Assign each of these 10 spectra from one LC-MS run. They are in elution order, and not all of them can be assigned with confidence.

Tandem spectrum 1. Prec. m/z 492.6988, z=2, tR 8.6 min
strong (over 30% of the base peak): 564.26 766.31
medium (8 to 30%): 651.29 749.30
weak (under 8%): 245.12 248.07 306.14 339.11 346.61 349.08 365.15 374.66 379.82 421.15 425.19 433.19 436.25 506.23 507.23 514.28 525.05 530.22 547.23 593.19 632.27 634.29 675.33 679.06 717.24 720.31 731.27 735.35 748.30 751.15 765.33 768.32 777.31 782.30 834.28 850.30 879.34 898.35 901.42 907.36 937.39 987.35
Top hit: SMN[+0.9840]SGGGSMR - high, 90%
Theoretical neutral mass: 983.3801 Da
Intensity explained: 76%
Peak identities: y5 = 507.23, y6 = 564.26, y7 = 651.29, y8 = 766.31, y4-NH3 = 433.19, y5-H2O++ = 245.12, y6-NH3 = 547.23, y8-H2O = 748.30, y8-NH3 = 749.30, y8-H2O++ = 374.66, y9-H2O = 879.34

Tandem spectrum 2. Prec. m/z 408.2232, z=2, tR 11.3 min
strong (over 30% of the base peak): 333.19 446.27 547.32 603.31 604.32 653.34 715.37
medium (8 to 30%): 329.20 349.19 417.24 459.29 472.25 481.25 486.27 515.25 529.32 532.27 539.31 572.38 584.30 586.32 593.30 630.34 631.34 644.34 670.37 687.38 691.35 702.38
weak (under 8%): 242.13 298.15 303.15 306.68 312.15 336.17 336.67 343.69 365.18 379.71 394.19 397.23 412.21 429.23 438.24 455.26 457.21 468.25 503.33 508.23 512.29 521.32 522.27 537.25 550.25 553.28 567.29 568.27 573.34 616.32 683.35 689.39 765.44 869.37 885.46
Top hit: GAT[-18.0106]GTLSAR - moderate, 80%; else another sequence or form - very low, 20%
Peak identities: y3 = 333.19, y4 = 446.27, y5 = 547.32, y7 = 687.38, y8++ = 379.71, y6-H2O = 586.32

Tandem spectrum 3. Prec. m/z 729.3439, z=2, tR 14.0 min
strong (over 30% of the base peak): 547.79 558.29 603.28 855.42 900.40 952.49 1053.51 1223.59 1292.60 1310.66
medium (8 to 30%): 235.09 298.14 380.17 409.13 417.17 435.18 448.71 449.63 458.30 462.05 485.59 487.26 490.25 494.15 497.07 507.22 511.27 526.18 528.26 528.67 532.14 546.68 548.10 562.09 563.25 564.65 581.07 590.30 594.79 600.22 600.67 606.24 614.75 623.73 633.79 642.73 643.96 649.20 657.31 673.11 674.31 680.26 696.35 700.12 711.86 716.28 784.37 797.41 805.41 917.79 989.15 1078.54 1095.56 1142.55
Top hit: KAEGTAPEAPAAESE - very high, 98%
Theoretical neutral mass: 1456.6682 Da
Intensity explained: 37%
Peak identities: y2 = 235.09, y4 = 435.18, y7 = 674.31, y9 = 900.40, b5 = 487.26, b6 = 558.29, b8 = 784.37, b9 = 855.42, b10 = 952.49, b12++ = 547.79, b13 = 1223.59, y4-H2O = 417.17, b14-H2O = 1292.60

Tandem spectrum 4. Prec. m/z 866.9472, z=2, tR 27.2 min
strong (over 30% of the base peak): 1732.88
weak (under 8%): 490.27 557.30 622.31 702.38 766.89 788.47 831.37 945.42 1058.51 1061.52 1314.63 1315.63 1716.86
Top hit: SIAFAK[+57.0215]LNNC[+57.0215]PTSPR - low, 40%; else another sequence or form - low, 60%
Peak identities: y5 = 557.30, y7 = 831.37, y8 = 945.42, y9 = 1058.51, y10++ = 622.31, y13++ = 766.89, b5 = 490.27, b7 = 788.47, p = 1732.88

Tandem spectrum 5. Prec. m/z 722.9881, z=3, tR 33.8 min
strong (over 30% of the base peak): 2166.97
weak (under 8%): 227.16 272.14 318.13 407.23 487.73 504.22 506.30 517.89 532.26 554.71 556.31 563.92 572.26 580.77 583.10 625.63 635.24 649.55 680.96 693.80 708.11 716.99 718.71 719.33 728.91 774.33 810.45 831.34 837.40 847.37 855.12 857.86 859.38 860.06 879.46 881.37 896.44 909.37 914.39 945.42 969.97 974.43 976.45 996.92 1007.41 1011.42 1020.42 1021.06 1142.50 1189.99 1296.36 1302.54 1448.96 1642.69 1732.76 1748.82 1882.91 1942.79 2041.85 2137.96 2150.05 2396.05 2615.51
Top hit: KPDFEC[+57.0215]MVEGHTDDVPYK - moderate, 75%; else another sequence or form - very low, 25%
Peak identities: y3 = 407.23, y4 = 506.30, y7 = 837.40, y8++ = 487.73, y10++ = 580.77, b8 = 1007.41, b8++ = 504.22, b14++ = 831.34, y6-NH3 = 719.33, y10-H2O = 1142.50, y10-NH3++ = 572.26, y17-NH3++ = 1011.42, p-H2O+++ = 716.99

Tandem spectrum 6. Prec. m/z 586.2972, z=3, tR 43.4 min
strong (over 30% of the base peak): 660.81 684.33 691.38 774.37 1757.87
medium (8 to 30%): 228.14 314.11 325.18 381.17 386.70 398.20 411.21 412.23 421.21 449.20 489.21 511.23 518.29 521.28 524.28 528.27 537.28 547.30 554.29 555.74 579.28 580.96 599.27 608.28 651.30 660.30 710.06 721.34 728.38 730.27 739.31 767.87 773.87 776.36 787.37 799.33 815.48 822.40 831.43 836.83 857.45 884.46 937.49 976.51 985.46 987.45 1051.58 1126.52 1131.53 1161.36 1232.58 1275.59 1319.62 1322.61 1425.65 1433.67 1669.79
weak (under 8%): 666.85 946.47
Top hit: PINISTFYHYTSWK - very high, 98%
Theoretical neutral mass: 1755.8621 Da
Intensity explained: 28%
Peak identities: y4 = 521.28, y5 = 684.33, y8 = 1131.53, y9 = 1232.58, y10 = 1319.62, y10++ = 660.30, y12++ = 773.87, b3 = 325.18, b9++ = 537.28, y9-NH3++ = 608.28, y10-H2O++ = 651.30, b9-H2O++ = 528.27, b11-NH3++ = 660.81, internal HYTS = 489.21

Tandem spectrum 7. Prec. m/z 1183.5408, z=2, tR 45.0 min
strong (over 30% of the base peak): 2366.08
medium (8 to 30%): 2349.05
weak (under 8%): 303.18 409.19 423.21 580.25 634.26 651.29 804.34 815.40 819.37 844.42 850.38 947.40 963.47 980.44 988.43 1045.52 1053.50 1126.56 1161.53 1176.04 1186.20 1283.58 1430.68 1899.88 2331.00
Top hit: NFFGNAGNNFGTYFNNGNIQR - high, 90%
Theoretical neutral mass: 2365.0624 Da
Intensity explained: 68%
Peak identities: y2 = 303.18, y7 = 815.40, y12 = 1430.68, b3 = 409.19, b5 = 580.25, b6 = 651.29, b6-NH3 = 634.26, b8-H2O = 804.34, p = 2366.08

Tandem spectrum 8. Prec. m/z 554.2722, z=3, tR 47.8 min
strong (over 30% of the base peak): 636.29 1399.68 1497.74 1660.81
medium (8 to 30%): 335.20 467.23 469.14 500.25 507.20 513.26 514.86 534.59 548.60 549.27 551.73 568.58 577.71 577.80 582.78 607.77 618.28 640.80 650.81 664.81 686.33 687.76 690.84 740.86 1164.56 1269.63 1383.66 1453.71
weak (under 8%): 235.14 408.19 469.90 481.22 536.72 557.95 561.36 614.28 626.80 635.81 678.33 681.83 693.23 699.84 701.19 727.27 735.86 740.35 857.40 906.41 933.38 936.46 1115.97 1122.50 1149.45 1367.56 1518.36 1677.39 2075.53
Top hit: YVEDLLAEEIITSK with a calcium ion in place of two protons (+37.947 Da); the site is not settled - high, 90%
Peak identities: y3 = 335.20, y5 = 561.36, y7 = 857.40, y10++ = 577.80, y11 = 1269.63, y12++ = 699.84, y13 = 1497.74, b4 = 507.20, y11-NH3++ = 626.80, y12-H2O++ = 690.84, y13-NH3++ = 740.86, a2 = 235.14, p-NH3+++ = 548.60, p = 1660.81

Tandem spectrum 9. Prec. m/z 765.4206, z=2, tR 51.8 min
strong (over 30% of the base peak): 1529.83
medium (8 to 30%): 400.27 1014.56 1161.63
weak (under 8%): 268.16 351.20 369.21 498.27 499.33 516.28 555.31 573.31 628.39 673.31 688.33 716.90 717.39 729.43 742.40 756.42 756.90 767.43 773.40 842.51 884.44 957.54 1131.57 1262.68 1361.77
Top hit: PAVTFGDITEVPKR - very high, 99%
Theoretical neutral mass: 1528.8249 Da
Intensity explained: 95%
Peak identities: y3 = 400.27, y4 = 499.33, y5 = 628.39, y6 = 729.43, y7 = 842.51, y8 = 957.54, y9 = 1014.56, y10 = 1161.63, y11 = 1262.68, y12 = 1361.77, y13++ = 716.90, b3 = 268.16, b4 = 369.21, b5 = 516.28, b6 = 573.31, b7 = 688.33, b4-H2O = 351.20, b5-H2O = 498.27, b9-H2O = 884.44, p-H2O++ = 756.42, p-NH3++ = 756.90, p = 1529.83

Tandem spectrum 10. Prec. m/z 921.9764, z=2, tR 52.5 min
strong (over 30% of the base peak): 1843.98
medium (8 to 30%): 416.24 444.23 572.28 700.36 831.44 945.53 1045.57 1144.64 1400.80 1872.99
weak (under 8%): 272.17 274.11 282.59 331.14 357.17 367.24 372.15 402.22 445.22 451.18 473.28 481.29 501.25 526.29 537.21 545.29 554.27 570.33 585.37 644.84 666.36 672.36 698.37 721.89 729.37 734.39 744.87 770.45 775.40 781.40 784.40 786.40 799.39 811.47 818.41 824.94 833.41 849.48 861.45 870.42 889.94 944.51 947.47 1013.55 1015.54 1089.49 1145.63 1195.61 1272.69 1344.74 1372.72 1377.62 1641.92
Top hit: M[+15.9949]AAGLGAQ[-17.0265]VTIMDLSLPR - very low, 35%; else another sequence or form - moderate, 65%
Peak identities: y2 = 272.17, y5 = 585.37, y7 = 831.44, y9 = 1045.57, y10 = 1144.64

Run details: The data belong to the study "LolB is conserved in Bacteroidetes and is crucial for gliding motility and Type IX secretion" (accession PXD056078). The sample was prepared from Flavobacterium johnsoniae. The digestion used trypsin. The instrument was timsTOF Pro.